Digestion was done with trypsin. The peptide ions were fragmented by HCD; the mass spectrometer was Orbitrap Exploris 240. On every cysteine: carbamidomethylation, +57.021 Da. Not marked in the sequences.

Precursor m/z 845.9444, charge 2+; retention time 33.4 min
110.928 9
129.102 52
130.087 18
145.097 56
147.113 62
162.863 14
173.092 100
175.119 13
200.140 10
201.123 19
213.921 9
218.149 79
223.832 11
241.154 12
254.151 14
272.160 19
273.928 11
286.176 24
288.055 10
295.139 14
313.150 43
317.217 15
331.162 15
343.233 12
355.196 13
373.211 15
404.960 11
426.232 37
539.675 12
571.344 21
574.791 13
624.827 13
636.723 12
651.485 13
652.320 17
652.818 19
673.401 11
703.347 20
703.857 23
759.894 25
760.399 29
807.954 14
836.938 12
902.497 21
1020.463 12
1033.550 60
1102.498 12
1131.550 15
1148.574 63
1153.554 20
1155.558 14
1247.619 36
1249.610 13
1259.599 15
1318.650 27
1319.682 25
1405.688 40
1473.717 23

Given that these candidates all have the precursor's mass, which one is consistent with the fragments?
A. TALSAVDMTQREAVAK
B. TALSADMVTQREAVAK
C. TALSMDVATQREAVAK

Answer A: TALSAVDMTQREAVAK.

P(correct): 0.99
Explained peaks:
m/z 129.102: y1-H2O
m/z 130.087: y1-NH3
m/z 145.097: a2
m/z 147.113: y1
m/z 173.092: b2
m/z 200.140: y2-H2O
m/z 201.123: y2-NH3
m/z 218.149: y2
m/z 254.151: internal ALS-H2O
m/z 272.160: internal ALS
m/z 286.176: b3
m/z 317.217: y3
m/z 355.196: b4-H2O
m/z 373.211: b4
m/z 426.232: b5-H2O
m/z 574.791: y10(2+)
m/z 652.320: b12(2+)
m/z 652.818: b12(2+) 13C
m/z 673.401: y6
m/z 703.347: y13(2+)
m/z 759.894: y14(2+)
m/z 760.399: y14(2+) 13C
m/z 836.938: p-H2O(2+)
m/z 902.497: y8
m/z 1033.550: y9
m/z 1131.550: y10-NH3
m/z 1148.574: y10
m/z 1247.619: y11
m/z 1405.688: y13
m/z 1473.717: b14